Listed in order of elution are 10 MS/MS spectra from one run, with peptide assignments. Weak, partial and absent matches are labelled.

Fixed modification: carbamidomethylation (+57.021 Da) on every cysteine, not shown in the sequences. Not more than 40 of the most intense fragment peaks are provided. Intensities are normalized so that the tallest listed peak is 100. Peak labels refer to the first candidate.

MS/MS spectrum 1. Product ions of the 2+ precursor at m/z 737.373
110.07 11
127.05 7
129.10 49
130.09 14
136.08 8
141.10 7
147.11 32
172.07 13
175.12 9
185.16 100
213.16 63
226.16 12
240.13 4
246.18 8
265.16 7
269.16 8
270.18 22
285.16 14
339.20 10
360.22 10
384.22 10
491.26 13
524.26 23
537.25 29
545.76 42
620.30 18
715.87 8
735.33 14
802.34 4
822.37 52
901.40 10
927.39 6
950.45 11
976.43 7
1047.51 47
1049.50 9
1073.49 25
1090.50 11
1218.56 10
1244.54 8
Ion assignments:
| m/z | ion |
|---|---|
| 129.10 | y1-H2O |
| 130.09 | y1-NH3 |
| 147.11 | y1 |
| 246.18 | y2 |
| 285.16 | int(LGN) |
| 360.22 | y3 |
| 491.26 | y4 |
| 524.26 | y9^2+ |
| 620.30 | y5 |
| 735.33 | y6 |
| 822.37 | y7 |
| 1047.51 | y9 |
Hits:
- [Carbamyl]-VLGNPKSDEMNVK [very high, 98%]
Theoretical neutral mass: 1472.7293 Da
Observed mass: 1472.731 Da

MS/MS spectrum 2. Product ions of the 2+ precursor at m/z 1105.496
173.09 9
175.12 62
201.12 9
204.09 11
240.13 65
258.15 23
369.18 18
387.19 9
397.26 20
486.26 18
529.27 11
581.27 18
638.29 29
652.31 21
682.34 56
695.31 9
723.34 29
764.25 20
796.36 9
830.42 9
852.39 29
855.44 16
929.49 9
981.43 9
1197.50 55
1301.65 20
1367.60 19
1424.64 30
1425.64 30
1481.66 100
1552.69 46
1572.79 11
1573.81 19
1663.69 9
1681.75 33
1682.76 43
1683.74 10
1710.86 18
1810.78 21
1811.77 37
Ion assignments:
| m/z | ion |
|---|---|
| 175.12 | y1 |
| 201.12 | int(IS) |
| 240.13 | int(EK-H2O) |
| 258.15 | int(EK) |
| 369.18 | int(EKE-H2O) |
| 387.19 | int(EKE) |
| 529.27 | b4 |
| 581.27 | y4 |
| 652.31 | y5 |
| 723.34 | y6 |
| 852.39 | y7 |
| 981.43 | y8 |
| 1197.50 | y10 |
| 1367.60 | y12 |
| 1424.64 | y13 |
| 1425.64 | y13 isotope |
| 1481.66 | y14 |
| 1552.69 | y15 |
| 1681.75 | y16 |
| 1682.76 | y16 isotope |
| 1810.78 | y17 |
Hits:
- [Carbamyl]-VEKEEAGGGISEEEAAQYDR [very high, 99%]
Theoretical neutral mass: 2208.9771 Da
Observed mass: 2208.977 Da

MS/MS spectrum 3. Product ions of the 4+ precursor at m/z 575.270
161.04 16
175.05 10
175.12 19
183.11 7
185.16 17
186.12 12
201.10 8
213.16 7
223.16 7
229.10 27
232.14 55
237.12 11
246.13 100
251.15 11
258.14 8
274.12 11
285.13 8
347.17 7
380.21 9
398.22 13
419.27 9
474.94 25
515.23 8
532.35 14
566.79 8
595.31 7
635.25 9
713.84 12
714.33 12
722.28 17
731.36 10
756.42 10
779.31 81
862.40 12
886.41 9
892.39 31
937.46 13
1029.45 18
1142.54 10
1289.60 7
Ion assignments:
| m/z | ion |
|---|---|
| 175.12 | y1 |
| 223.16 | int(LH-CO) |
| 232.14 | y2 |
| 246.13 | a2 |
| 251.15 | int(LH) |
| 258.14 | int(IGS) |
| 274.12 | b2 |
| 285.13 | int(HF) |
| 347.17 | y3 |
| 398.22 | int(LHF) |
| 515.23 | y9^2+ |
| 635.25 | y5 |
| 713.84 | y12^2+ |
| 714.33 | y12^2+ isotope |
| 722.28 | y6 |
| 779.31 | y7 |
| 892.39 | y8 |
| 1029.45 | y9 |
| 1142.54 | y10 |
| 1289.60 | y11 |
Hits:
- CLNN[Deamidated]QQLHFLHIGSCQDGR [very low, 30%]
- CLN[Deamidated]NQQLHFLHIGSCQDGR [very low, 25%]
- CLNNQ[Deamidated]QLHFLHIGSCQDGR [very low, 15%]
- CLNNQQ[Deamidated]LHFLHIGSCQDGR [very low, 15%]
The doubt is over which residue is modified.
Observed mass: 2297.051 Da

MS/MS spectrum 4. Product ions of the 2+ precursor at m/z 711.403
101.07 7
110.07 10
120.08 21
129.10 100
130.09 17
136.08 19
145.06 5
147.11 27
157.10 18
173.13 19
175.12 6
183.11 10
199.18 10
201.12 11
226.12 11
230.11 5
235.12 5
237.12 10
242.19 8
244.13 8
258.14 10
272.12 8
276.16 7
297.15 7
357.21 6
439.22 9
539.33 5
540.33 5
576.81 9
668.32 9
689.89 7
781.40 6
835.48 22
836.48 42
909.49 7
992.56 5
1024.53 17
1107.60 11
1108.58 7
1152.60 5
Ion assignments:
| m/z | ion |
|---|---|
| 101.07 | imm(Q) |
| 129.10 | a1 |
| 130.09 | y1-NH3 |
| 136.08 | imm(Y) |
| 147.11 | y1 |
| 157.10 | b1 |
| 230.11 | int(TQ) |
| 242.19 | a2 |
| 244.13 | int(KD) |
| 258.14 | y2-H2O |
| 276.16 | y2 |
| 357.21 | int(LKD) |
| 439.22 | y3 |
| 576.81 | y9^2+ |
| 668.32 | y5 |
| 781.40 | y6 |
| 909.49 | y7 |
| 1024.53 | y8 |
Hits:
- [Carbamyl]-LLKDKITQYEK [very high, 99%]
Theoretical neutral mass: 1420.7926 Da
Observed mass: 1420.791 Da

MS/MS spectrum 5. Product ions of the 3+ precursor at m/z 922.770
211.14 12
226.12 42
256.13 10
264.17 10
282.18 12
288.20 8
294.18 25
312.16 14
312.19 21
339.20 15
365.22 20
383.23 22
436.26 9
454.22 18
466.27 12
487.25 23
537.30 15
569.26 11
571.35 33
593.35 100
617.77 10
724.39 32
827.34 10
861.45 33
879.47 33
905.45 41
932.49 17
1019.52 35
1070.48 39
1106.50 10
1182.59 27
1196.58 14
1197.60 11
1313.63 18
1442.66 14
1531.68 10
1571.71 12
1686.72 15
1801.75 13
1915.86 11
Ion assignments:
| m/z | ion |
|---|---|
| 211.14 | int(PL) |
| 226.12 | int(PQ) |
| 264.17 | b3-H2O |
| 282.18 | b3 |
| 288.20 | y2 |
| 294.18 | int(PLT-H2O) |
| 312.19 | int(PLT) |
| 339.20 | int(PQL) |
| 365.22 | b4-H2O |
| 383.23 | b4 |
| 436.26 | b5-H2O |
| 537.30 | b6-H2O |
| 569.26 | int(PQLDD) |
| 593.35 | y5 |
| 724.39 | y6 |
| 861.45 | y7 |
| 932.49 | y8 |
| 1019.52 | y9 |
| 1070.48 | y18^2+ |
| 1182.59 | y10 |
| 1313.63 | y11 |
| 1442.66 | y12 |
| 1571.71 | y13 |
| 1686.72 | y14 |
| 1801.75 | y15 |
Hits:
- APLTATAPQLDDEEMYSAHMPAHLR picked at isotope +1 [high, 85%]
Theoretical neutral mass: 2764.2949 Da
Observed mass: 2765.288 Da (M+1 peak)

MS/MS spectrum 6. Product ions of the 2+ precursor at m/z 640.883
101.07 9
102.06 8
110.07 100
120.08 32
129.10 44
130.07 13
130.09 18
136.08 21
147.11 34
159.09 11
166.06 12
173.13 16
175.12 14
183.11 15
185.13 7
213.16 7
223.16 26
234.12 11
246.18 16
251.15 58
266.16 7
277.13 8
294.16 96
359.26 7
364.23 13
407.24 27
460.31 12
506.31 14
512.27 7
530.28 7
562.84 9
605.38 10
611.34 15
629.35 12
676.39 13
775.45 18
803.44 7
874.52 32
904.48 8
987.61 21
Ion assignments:
| m/z | ion |
|---|---|
| 102.06 | imm(E) |
| 110.07 | imm(H) |
| 129.10 | a1 |
| 130.09 | y1-NH3 |
| 147.11 | y1 |
| 213.16 | int(IV) |
| 223.16 | int(HI-CO) |
| 246.18 | y2 |
| 251.15 | int(HI) |
| 266.16 | a2 |
| 294.16 | b2 |
| 359.26 | y3 |
| 407.24 | b3 |
| 460.31 | y4 |
| 506.31 | b4 |
| 562.84 | y10^2+ |
| 605.38 | b5 |
| 676.39 | y6 |
| 775.45 | y7 |
| 803.44 | b7-H2O |
| 874.52 | y8 |
| 904.48 | b8-H2O |
| 987.61 | y9 |
Hits:
- [Carbamyl]-LHIVVSETLVK [very high, 99%]
Theoretical neutral mass: 1279.7500 Da
Observed mass: 1279.751 Da

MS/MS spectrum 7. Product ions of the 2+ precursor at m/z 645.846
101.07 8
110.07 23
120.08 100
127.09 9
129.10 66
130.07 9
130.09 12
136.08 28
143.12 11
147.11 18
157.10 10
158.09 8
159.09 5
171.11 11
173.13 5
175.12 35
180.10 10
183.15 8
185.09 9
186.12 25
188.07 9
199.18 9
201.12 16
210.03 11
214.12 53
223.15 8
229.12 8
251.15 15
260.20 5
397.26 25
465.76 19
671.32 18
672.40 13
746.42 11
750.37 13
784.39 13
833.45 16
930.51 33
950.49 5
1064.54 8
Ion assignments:
| m/z | ion |
|---|---|
| 110.07 | imm(H) |
| 120.08 | imm(F) |
| 129.10 | y1-H2O |
| 130.09 | y1-NH3 |
| 136.08 | imm(Y) |
| 147.11 | y1 |
| 157.10 | int(PS-CO) |
| 185.09 | int(PS) |
| 186.12 | a2 |
| 214.12 | b2 |
| 223.15 | int(HL-CO) |
| 251.15 | int(HL) |
| 260.20 | y2 |
| 397.26 | y3 |
| 465.76 | y8^2+ |
| 671.32 | int(PSSYVH) |
| 746.42 | y6 |
| 833.45 | y7 |
| 930.51 | y8 |
Hits:
- [Carbamyl]-GIFPSSYVHLK [very high, 99%]
Theoretical neutral mass: 1289.6768 Da
Observed mass: 1289.677 Da

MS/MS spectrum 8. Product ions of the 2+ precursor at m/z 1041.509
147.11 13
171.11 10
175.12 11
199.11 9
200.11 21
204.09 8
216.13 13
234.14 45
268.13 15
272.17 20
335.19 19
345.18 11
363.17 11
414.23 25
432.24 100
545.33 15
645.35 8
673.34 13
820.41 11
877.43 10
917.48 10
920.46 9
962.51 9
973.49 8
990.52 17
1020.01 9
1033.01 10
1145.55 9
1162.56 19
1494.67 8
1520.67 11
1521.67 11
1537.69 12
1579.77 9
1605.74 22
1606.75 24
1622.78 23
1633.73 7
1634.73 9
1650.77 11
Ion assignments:
| m/z | ion |
|---|---|
| 147.11 | y1 |
| 171.11 | int(GI) |
| 199.11 | int(PT) |
| 200.11 | b1 |
| 216.13 | y2-H2O |
| 234.14 | y2 |
| 335.19 | y3 |
| 363.17 | b2 |
| 414.23 | y4-H2O |
| 432.24 | y4 |
| 545.33 | y5 |
| 645.35 | a5 |
| 673.34 | b5 |
| 820.41 | b6 |
| 877.43 | b7 |
| 920.46 | y8 |
| 973.49 | b8-NH3 |
| 990.52 | b8 |
| 1145.55 | b10-NH3 |
| 1162.56 | b10 |
| 1520.67 | b13-NH3 |
| 1521.67 | b13-NH3 isotope |
| 1537.69 | b13 |
| 1605.74 | y15-NH3 |
| 1606.75 | y15-NH3 isotope |
| 1622.78 | y15 |
| 1633.73 | b14-NH3 |
| 1634.73 | b14-NH3 isotope |
| 1650.77 | b14 |
Hits:
- [Carbamyl]-RYPNVFGIGDCTNLPTSK [very high, 99%]
Theoretical neutral mass: 2081.0000 Da
Observed mass: 2081.003 Da

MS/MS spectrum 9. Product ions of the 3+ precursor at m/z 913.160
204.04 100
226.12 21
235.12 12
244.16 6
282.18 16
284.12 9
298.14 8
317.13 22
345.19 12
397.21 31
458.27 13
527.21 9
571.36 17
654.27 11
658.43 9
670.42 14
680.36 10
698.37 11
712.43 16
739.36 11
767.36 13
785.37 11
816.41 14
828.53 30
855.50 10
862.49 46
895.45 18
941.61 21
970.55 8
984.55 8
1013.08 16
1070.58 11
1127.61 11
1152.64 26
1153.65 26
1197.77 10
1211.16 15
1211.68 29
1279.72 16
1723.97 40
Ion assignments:
| m/z | ion |
|---|---|
| 204.04 | b1 |
| 282.18 | int(IPA) |
| 317.13 | b2 |
| 397.21 | int(PALD) |
| 527.21 | int(PANED) |
| 658.43 | y5 |
| 828.53 | y7 |
| 862.49 | y15^2+ |
| 895.45 | b8-H2O |
| 941.61 | y8 |
| 1013.08 | y18^2+ |
| 1070.58 | y19^2+ |
| 1153.65 | y21-H2O^2+ |
| 1197.77 | y10 |
| 1211.16 | y22^2+ |
| 1211.68 | y22^2+ isotope |
| 1723.97 | y15 |
Hits:
- [Carbamyl]-CIPALDSLTPANEDQKIGIEIIKR [high, 90%]
Theoretical neutral mass: 2736.4480 Da
Observed mass: 2736.458 Da

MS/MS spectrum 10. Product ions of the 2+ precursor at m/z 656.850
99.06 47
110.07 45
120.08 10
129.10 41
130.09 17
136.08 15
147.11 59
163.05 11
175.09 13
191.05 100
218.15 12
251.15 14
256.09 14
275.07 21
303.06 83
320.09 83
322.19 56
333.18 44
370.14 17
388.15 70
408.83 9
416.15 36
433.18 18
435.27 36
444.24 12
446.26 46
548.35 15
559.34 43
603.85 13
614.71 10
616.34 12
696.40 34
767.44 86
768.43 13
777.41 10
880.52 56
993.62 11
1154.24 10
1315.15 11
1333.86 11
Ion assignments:
| m/z | ion |
|---|---|
| 110.07 | imm(H) |
| 129.10 | y1-H2O |
| 130.09 | y1-NH3 |
| 147.11 | y1 |
| 163.05 | a1 |
| 191.05 | b1 |
| 251.15 | int(HL) |
| 256.09 | b2-CH4SO |
| 320.09 | b2 |
| 322.19 | int(LAH) |
| 333.18 | y3 |
| 433.18 | b3 |
| 435.27 | int(LLAH) |
| 446.26 | y4 |
| 559.34 | y5 |
| 696.40 | y6 |
| 767.44 | y7 |
| 880.52 | y8 |
| 993.62 | y9 |
Hits:
- [Carbamyl]-M[Oxidation]ELLAHLLGEK [very high, 99%]
Theoretical neutral mass: 1311.6857 Da
Observed mass: 1311.685 Da

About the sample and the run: Source organism: Homo sapiens. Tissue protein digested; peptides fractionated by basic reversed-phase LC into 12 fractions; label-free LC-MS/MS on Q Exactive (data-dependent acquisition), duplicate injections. Recorded for this sample: material: lung tissue; clinical group: lung squamous cell carcinoma tumor; method: label-free LC-MS/MS, Q Exactive, basic reversed-phase fractionation; fraction: bRPLC fraction 06. Digestion protease: trypsin. How were the ions fragmented? By HCD.